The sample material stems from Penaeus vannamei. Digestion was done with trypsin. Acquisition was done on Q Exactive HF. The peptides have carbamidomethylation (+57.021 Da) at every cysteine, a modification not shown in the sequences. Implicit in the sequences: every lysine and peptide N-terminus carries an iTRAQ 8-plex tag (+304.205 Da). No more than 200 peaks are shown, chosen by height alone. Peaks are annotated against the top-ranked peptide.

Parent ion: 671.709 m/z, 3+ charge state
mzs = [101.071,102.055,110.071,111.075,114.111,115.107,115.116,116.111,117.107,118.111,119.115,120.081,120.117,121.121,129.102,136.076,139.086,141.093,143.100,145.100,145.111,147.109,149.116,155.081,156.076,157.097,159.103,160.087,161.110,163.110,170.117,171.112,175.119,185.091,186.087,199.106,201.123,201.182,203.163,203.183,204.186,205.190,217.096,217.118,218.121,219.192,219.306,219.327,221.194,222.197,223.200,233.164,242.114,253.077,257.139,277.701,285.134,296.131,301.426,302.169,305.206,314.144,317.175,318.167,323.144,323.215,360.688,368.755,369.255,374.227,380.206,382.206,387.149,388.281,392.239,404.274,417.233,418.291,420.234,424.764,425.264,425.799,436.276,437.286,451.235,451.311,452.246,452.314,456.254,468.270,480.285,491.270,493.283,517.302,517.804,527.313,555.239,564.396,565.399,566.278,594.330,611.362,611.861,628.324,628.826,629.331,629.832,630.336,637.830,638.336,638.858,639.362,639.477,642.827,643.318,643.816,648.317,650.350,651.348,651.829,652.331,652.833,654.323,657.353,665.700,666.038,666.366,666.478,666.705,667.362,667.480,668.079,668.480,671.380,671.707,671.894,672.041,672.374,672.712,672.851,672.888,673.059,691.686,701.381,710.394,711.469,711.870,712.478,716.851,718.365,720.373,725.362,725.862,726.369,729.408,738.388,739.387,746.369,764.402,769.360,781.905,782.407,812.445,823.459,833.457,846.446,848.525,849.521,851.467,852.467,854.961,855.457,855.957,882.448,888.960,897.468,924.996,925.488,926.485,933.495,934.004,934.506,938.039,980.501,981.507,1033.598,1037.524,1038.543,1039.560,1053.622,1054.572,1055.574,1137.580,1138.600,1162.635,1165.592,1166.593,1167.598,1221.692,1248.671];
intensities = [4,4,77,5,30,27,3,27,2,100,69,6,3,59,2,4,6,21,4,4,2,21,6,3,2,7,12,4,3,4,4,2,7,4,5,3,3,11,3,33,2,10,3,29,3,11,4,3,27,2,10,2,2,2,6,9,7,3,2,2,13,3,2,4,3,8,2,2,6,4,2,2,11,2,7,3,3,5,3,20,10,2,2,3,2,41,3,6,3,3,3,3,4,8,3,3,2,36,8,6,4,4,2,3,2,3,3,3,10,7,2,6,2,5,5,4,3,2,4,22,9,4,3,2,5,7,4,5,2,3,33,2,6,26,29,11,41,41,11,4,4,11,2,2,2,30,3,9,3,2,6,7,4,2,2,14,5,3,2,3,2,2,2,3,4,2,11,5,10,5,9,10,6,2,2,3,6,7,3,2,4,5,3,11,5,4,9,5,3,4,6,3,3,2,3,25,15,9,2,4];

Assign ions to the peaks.
451.31 y1 +K, 564.40 y2 +L, 711.47 y3 +F, 848.53 y4 +H, 424.76 y4 2+, 1033.60 y6 +GQ, 517.30 y6 2+, 1162.64 y7 +E, 710.39 y10 2+ +GSL, 392.24 b1 +S, 493.28 b2 +T, 594.33 b3 +T, 651.35 b4 +G, 738.39 b5 +S, 851.47 b6 +L, 980.50 b7 +E, 1037.52 b8 +G, 1165.59 b9 +Q, 651.83 b10 2+ +H, 725.36 b11 2+ +F, 781.91 b12 2+ +L, 480.29 y5-NH3 2+, 701.38 y10-H2O 2+, 720.37 b5-H2O, 833.46 b6-H2O, 642.83 b10-H2O 2+, 643.32 b10-NH3 2+, 716.85 b11-NH3 2+, 665.70 precursor-H2O 3+, 666.04 precursor-NH3 3+, 671.71 precursor 3+, 186.09 int GQ, 257.14 int HF-CO, 285.13 int HF, 323.14 int GQH, 101.07 Imm-Q, 102.06 Imm-E, 110.07 Imm-H, 114.11 reporter ion, 115.11 reporter ion, 115.12 reporter ion, 116.11 reporter ion, 117.11 reporter ion, 118.11 reporter ion, 119.12 reporter ion, 120.12 reporter ion, 121.12 reporter ion, 111.08 Imm-H isotope, 425.26 y4 2+ isotope, 452.31 y1 isotope, 517.80 y6 2+ isotope, 565.40 y2 isotope, 643.82 b10-NH3 2+ isotope, 652.33 b10 2+ isotope, 652.83 b10 2+ 2nd isotope, 672.04 precursor 3+ isotope, 672.37 precursor 3+ 2nd isotope, 672.71 precursor 3+ 3rd isotope, 712.48 y3 isotope, 725.86 b11 2+ isotope, 726.37 b11 2+ 2nd isotope, 739.39 b5 isotope, 782.41 b12 2+ isotope, 849.52 y4 isotope, 852.47 b6 isotope, 981.51 b7 isotope, 1166.59 b9 isotope, 1167.60 b9 2nd isotope

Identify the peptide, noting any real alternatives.
1) STTGSLEGQHFLK: 99%

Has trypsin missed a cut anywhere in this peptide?
Count: 0.

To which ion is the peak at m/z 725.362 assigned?
What appears at m/z 725.362 is b11 2+, namely the first 11 residues (STTGSLEGQHF), charge 2+.